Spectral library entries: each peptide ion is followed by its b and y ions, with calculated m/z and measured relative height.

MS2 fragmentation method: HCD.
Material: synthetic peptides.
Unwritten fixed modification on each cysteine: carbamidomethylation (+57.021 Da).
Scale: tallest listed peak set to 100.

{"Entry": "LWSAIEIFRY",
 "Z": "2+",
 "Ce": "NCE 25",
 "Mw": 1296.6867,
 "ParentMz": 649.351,
 "Mz": [182.0812, 300.1707, 338.1823, 387.2027, 458.2398, 485.2507, 558.8137, 571.3239, 592.8086, 598.3348, 700.3665, 727.3774, 840.4614, 911.4985, 998.5306, 1184.6099],
 "abundance": [10.0, 42.0, 5.0, 9.0, 3.0, 9.0, 4.0, 3.0, 6.0, 11.0, 3.0, 32.0, 22.0, 18.0, 100.0, 4.0],
 "assignment": ["y_1", "b_2", "y_2", "b_3", "b_4", "y_3", "b_9^2+", "b_5", "y_9^2+", "y_4", "b_6", "y_5", "y_6", "y_7", "y_8", "y_9"]}

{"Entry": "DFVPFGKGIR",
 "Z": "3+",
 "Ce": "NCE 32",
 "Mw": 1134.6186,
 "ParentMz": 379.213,
 "Mz": [175.1190, 237.1634, 263.1026, 265.6741, 288.2030, 339.2083, 345.2245, 387.7347, 437.2689, 473.3195, 530.3409, 677.4093, 774.4621],
 "abundance": [20.0, 2.0, 18.0, 2.0, 4.0, 24.0, 19.0, 100.0, 8.0, 9.0, 99.0, 76.0, 17.0],
 "assignment": ["y_1", "y_4^2+", "b_2", "y_5^2+", "y_2", "y_6^2+", "y_3", "y_7^2+", "y_8^2+", "y_4", "y_5", "y_6", "y_7"]}

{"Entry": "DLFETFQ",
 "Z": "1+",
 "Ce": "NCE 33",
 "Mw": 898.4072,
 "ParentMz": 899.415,
 "Mz": [147.0764, 229.1183, 294.1448, 376.1867, 395.1925, 505.2293, 524.2351, 606.2770, 671.3035, 753.3454],
 "abundance": [100.0, 52.0, 68.0, 39.0, 19.0, 17.0, 5.0, 20.0, 3.0, 2.0],
 "assignment": ["y_1", "b_2", "y_2", "b_3", "y_3", "b_4", "y_4", "b_5", "y_5", "b_6"]}

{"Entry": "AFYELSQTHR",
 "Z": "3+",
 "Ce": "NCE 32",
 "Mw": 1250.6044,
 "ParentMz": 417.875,
 "Mz": [175.1190, 207.1164, 219.1128, 271.1457, 312.1779, 314.6617, 371.2037, 382.1761, 413.2256, 435.7250, 517.2567, 541.2841, 628.3162, 741.4002, 870.4428, 1033.5061],
 "abundance": [42.0, 1.0, 21.0, 3.0, 20.0, 16.0, 19.0, 2.0, 37.0, 7.0, 9.0, 29.0, 100.0, 84.0, 33.0, 2.0],
 "assignment": ["y_1", "y_3^2+", "b_2", "y_4^2+", "y_2", "y_5^2+", "y_6^2+", "b_3", "y_3", "y_7^2+", "y_8^2+", "y_4", "y_5", "y_6", "y_7", "y_8"]}

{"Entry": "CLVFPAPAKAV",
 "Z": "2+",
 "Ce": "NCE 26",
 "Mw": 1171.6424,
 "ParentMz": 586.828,
 "Mz": [118.0863, 189.1234, 274.1220, 317.2183, 327.2027, 373.1904, 400.7369, 485.3082, 492.7704, 520.2588, 528.2889, 556.3453, 617.3116, 653.3981, 688.3487, 800.4665, 856.4386, 899.5349, 984.5335, 1012.6190, 1055.5707],
 "abundance": [1.0, 4.0, 74.0, 6.0, 6.0, 96.0, 3.0, 33.0, 2.0, 18.0, 9.0, 7.0, 2.0, 100.0, 7.0, 71.0, 6.0, 43.0, 1.0, 2.0, 2.0],
 "assignment": ["y_1", "y_2", "b_2", "y_3", "y_7^2+", "b_3", "y_8^2+", "y_5", "b_9^2+", "b_4", "b_10^2+", "y_6", "b_5", "y_7", "b_6", "y_8", "b_8", "y_9", "b_9", "y_10", "b_10"]}

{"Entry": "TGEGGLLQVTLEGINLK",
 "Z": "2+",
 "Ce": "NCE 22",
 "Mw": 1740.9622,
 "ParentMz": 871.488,
 "Mz": [374.2398, 515.2460, 544.3453, 628.3301, 673.3879, 756.3887, 786.4720, 855.4570, 887.5197, 986.5881, 1114.6466, 1198.6313, 1227.7307, 1368.7369],
 "abundance": [42.8, 42.8, 42.8, 42.8, 42.8, 28.6, 28.6, 57.1, 100.0, 71.4, 85.7, 14.3, 71.4, 14.3],
 "assignment": ["y_3", "b_6", "y_5", "b_7", "y_6", "b_8", "y_7", "b_9", "y_8", "y_9", "y_10", "b_12", "y_11", "b_14"]}

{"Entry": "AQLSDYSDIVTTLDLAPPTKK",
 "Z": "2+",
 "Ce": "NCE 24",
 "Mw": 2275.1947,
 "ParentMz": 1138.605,
 "Mz": [200.1030, 313.1870, 515.2460, 570.3610, 641.3981, 678.3093, 754.4822, 869.5091, 880.3683, 881.4853, 982.5148, 993.4524, 1039.0568, 1083.6409, 1092.5208, 1184.6885, 1283.7570, 1396.8409, 1511.8679, 1598.9000, 1706.8483],
 "abundance": [17.7, 5.9, 11.8, 100.0, 17.7, 11.8, 11.8, 11.8, 11.8, 11.8, 11.8, 11.8, 11.8, 11.8, 17.7, 29.4, 23.5, 11.8, 5.9, 11.8, 11.8],
 "assignment": ["b_2", "b_3", "b_5", "y_5", "y_6", "b_6", "y_7", "y_8", "b_8", "y_16^2+", "y_18^2+", "b_9", "y_19^2+", "y_10", "b_10", "y_11", "y_12", "y_13", "y_14", "y_15", "b_16"]}

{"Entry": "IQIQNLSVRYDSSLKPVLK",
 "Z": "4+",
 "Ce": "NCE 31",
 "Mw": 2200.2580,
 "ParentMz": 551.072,
 "Mz": [147.1128, 242.1499, 260.1969, 355.2340, 436.2842, 456.3181, 497.9558, 535.6505, 573.6649, 584.4130, 616.3510, 648.0301, 653.3799, 654.0457, 685.7247, 696.7319, 702.9141, 746.4301, 802.9722, 859.9936, 871.5612, 924.0229, 980.5649],
 "abundance": [17.0, 81.0, 8.0, 5.0, 12.0, 23.0, 3.0, 3.0, 9.0, 4.0, 27.0, 5.0, 6.0, 60.0, 10.0, 8.0, 7.0, 43.0, 19.0, 100.0, 4.0, 40.0, 3.0],
 "assignment": ["y_1", "b_2", "y_2", "b_3", "y_8^2+", "y_4", "y_13^3+", "y_14^3+", "y_15^3+", "y_5", "y_16^3+", "b_17^3+", "y_11^2+", "y_17^3+", "b_18^3+", "y_18^3+", "y_12^2+", "y_13^2+", "y_14^2+", "y_15^2+", "y_8", "y_16^2+", "y_17^2+"]}

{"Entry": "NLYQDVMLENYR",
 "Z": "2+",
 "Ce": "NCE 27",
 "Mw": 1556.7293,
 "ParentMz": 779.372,
 "Mz": [175.1190, 228.1343, 338.1823, 391.1976, 452.2252, 519.2562, 520.2475, 581.2678, 584.2768, 634.2831, 665.8085, 694.3519, 733.3515, 825.3923, 924.4608, 1039.4877, 1167.5463, 1330.6096],
 "abundance": [7.0, 56.0, 9.0, 50.0, 18.0, 3.0, 2.0, 30.0, 3.0, 9.0, 12.0, 40.0, 7.0, 77.0, 41.0, 96.0, 100.0, 75.0],
 "assignment": ["y_1", "b_2", "y_2", "b_3", "y_3", "b_4", "y_8^2+", "y_4", "y_9^2+", "b_5", "y_10^2+", "y_5", "b_6", "y_6", "y_7", "y_8", "y_9", "y_10"]}

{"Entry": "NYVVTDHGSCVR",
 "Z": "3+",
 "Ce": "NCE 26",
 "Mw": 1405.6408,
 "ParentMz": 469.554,
 "Mz": [175.1190, 278.1135, 358.1689, 377.1819, 415.6823, 434.2180, 466.2061, 515.7404, 521.2501, 565.2746, 578.2715, 646.8062, 715.3304, 830.3574, 931.4050],
 "abundance": [2.0, 13.0, 16.0, 8.0, 10.0, 2.0, 50.0, 100.0, 4.0, 94.0, 18.0, 9.0, 7.0, 4.0, 8.0],
 "assignment": ["y_1", "b_2", "y_6^2+", "b_3", "y_7^2+", "y_3", "y_8^2+", "y_9^2+", "y_4", "y_10^2+", "y_5", "y_11^2+", "y_6", "y_7", "y_8"]}

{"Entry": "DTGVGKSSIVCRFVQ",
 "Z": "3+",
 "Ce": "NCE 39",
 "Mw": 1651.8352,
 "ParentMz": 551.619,
 "Mz": [147.0764, 217.0819, 246.1448, 274.1034, 373.1718, 549.3143, 558.2882, 630.8219, 640.8427, 645.3203, 704.3561, 709.3450, 718.8876, 732.3522, 808.4134, 845.4363, 921.4975, 1008.5295, 1095.5615, 1280.6780],
 "abundance": [99.0, 46.0, 11.0, 14.0, 10.0, 20.0, 5.0, 7.0, 8.0, 6.0, 8.0, 100.0, 8.0, 17.0, 83.0, 5.0, 24.0, 27.0, 56.0, 5.0],
 "assignment": ["y_1", "b_2", "y_2", "b_3", "b_4", "y_4", "b_6", "b_12^2+", "y_11^2+", "b_7", "b_13^2+", "y_5", "y_13^2+", "b_8", "y_6", "b_9", "y_7", "y_8", "y_9", "y_11"]}

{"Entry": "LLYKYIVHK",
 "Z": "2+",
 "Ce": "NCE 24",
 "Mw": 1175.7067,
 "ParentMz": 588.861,
 "Mz": [147.1128, 227.1754, 284.1717, 383.2401, 390.2387, 394.2449, 475.7766, 496.3242, 515.8079, 518.3337, 532.3186, 659.3875, 681.3970, 787.4825, 794.4811, 893.5495, 950.5458, 1030.6084, 1063.6299],
 "abundance": [25.0, 45.0, 28.0, 12.0, 12.0, 3.0, 100.0, 9.0, 41.0, 6.0, 40.0, 46.0, 7.0, 25.0, 9.0, 25.0, 54.0, 23.0, 3.0],
 "assignment": ["y_1", "b_2", "y_2", "y_3", "b_3", "y_6^2+", "y_7^2+", "y_4", "b_8^2+", "b_4", "y_8^2+", "y_5", "b_5", "y_6", "b_6", "b_7", "y_7", "b_8", "y_8"]}

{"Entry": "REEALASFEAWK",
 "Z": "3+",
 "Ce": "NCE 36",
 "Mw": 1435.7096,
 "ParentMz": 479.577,
 "Mz": [147.1128, 286.1510, 333.1921, 404.2292, 415.1936, 486.2307, 533.2719, 599.3148, 670.3519, 680.3402, 757.3839, 767.3723, 838.4094],
 "abundance": [14.0, 6.0, 31.0, 23.0, 54.0, 100.0, 22.0, 62.0, 19.0, 15.0, 8.0, 20.0, 11.0],
 "assignment": ["y_1", "b_2", "y_2", "y_3", "b_3", "b_4", "y_4", "b_5", "b_6", "y_5", "b_7", "y_6", "y_7"]}